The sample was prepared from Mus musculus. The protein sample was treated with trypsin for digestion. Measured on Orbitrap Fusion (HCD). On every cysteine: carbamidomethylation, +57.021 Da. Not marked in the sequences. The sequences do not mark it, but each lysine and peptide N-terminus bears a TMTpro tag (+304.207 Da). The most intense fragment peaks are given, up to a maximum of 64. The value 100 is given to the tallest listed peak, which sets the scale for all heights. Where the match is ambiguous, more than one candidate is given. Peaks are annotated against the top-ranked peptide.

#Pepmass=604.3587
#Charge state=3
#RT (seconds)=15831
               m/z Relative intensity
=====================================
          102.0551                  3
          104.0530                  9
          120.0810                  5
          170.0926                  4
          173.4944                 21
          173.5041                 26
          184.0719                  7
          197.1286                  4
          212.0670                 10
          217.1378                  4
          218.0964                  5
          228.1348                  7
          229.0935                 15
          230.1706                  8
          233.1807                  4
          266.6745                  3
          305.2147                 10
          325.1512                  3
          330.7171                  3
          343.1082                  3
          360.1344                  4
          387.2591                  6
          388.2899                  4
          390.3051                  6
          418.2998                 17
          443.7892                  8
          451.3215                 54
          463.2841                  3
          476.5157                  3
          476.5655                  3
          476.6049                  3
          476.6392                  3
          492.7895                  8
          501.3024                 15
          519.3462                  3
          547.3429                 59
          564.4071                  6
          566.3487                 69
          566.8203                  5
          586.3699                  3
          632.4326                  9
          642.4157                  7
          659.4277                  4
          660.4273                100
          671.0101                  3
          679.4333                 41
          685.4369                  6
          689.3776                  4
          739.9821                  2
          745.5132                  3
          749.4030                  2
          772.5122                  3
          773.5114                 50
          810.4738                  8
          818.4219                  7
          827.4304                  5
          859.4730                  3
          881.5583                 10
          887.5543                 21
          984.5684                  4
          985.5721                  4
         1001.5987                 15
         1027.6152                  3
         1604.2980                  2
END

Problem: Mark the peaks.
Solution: y1 +K at 451.3215; y2 +D at 566.3487; y3 +L at 679.4333; y4 +M at 810.4738; b1 +I at 418.2998; b2 +Q(+0.98) at 547.3429; b3 +L at 660.4273; b4 +I at 773.5114; b5 +N at 887.5543; b6 +N at 1001.5987; b3-18 at 642.4157; b6-17 at 984.5684; a1 at 390.3051; a2 at 519.3462; a3 at 632.4326; a4 at 745.5132; internal IN at 228.1348; internal NN at 229.0935; internal NNM at 360.1344; immonium M at 104.0530; whole tag at 305.2147; b6-17 13C at 985.5721

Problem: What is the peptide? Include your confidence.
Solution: {"IQ(+0.98)LINNMLDK": "99%"}